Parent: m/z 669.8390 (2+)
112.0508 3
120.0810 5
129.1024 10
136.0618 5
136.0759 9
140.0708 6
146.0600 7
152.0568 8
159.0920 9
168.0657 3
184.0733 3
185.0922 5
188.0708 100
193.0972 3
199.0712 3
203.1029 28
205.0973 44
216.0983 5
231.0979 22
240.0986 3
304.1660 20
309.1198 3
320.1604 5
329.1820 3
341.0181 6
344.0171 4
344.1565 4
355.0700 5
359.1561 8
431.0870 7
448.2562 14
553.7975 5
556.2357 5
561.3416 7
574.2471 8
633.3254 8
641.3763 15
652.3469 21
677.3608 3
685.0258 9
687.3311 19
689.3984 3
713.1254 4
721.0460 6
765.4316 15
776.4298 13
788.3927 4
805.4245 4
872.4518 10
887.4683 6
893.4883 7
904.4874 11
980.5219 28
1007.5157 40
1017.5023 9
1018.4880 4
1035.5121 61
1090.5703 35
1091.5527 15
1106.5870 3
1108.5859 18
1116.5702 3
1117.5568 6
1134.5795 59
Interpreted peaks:
- y1, 205.10
- y2, 304.17
- y5, 652.35
- y6, 765.43
- y7, 893.49
- y8, 980.52
- y9, 1108.59
- b2, 231.10
- b3, 359.16
- b5, 574.25
- b6, 687.33
- b8, 872.45
- b9, 1035.51
- b10, 1134.58
- y9-H2O, 1090.57
- y9-NH3, 1091.55
- b5-H2O, 556.24
- b9-H2O, 1017.50
- b9-NH3, 1018.49
- b10-H2O, 1116.57
- b10-NH3, 1117.56
- a2, 203.10
- a9, 1007.52
- a10, 1106.59
- QS internal, 216.10
- GYV internal, 320.16
- SQI internal, 329.18
- QSQ internal, 344.16
- KGYV internal, 448.26
- immonium Y, 136.08
- immonium W, 159.09
Call: TEQSQIKGYVW
Match probability: 99%
Monoisotopic mass: 1337.6616 Da
Precursor error: +1.4 ppm
Share of listed intensity explained: 65%
Backbone bonds with an ion: 8 of 10
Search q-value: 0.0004
Measured neutral mass: 1337.663 Da
Residues whose order the peaks leave open: T1-E2, K7-G8

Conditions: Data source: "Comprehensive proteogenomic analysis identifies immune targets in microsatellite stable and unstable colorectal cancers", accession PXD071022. Taxon: Homo sapiens. The sample: material: primary tumor tissue (colon); clinical group: colorectal adenocarcinoma; extract: HLA class I peptides (W6/32 immunoprecipitation). Digestion enzyme: none used. Tandem mass spectra were obtained on Orbitrap Ascend.